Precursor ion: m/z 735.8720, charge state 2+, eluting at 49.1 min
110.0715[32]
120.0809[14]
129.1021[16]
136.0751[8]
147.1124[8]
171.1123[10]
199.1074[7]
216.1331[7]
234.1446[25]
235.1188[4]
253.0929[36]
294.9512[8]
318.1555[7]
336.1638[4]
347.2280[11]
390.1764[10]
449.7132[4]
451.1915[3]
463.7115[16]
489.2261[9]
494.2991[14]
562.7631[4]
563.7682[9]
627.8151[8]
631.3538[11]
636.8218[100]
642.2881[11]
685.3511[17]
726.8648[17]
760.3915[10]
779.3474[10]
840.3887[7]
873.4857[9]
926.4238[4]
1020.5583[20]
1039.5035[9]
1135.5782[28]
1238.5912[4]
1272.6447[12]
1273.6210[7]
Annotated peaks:
147.1124	y1 +K
234.1446	y2 +S
347.2280	y3 +L
494.2991	y4 +F
631.3538	y5 +H
760.3915	y6 +E
873.4857	y7 +I
1020.5583	y8 +F
1135.5782	y9 +D
1272.6447	y10 +H
636.8218	y10^2
685.3511	y11^2 +P
199.1074	b2 +TP
336.1638	b3 +H
451.1915	b4 +D
840.3887	b7 +FIE
489.2261	b8^2 +H
562.7631	b9^2 +F
129.1021	y1-H2O
216.1331	y2-H2O
627.8151	y10-H2O^2
318.1555	b3-H2O
171.1123	a2
726.8648	precursor-H2O^2
235.1188	internal PH
253.0929	internal HD
110.0715	immonium H
120.0809	immonium F
Best hit: TPHDFIEHFLSK 99%
Theoretical neutral mass: 1469.7303 Da; Intensity explained: 82%; Backbone bonds with an ion: 11 of 11; Observed mass: 1469.729 Da; Stretches of unproven order: none

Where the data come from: The sample material stems from Homo sapiens. Fragmentation type: HCD.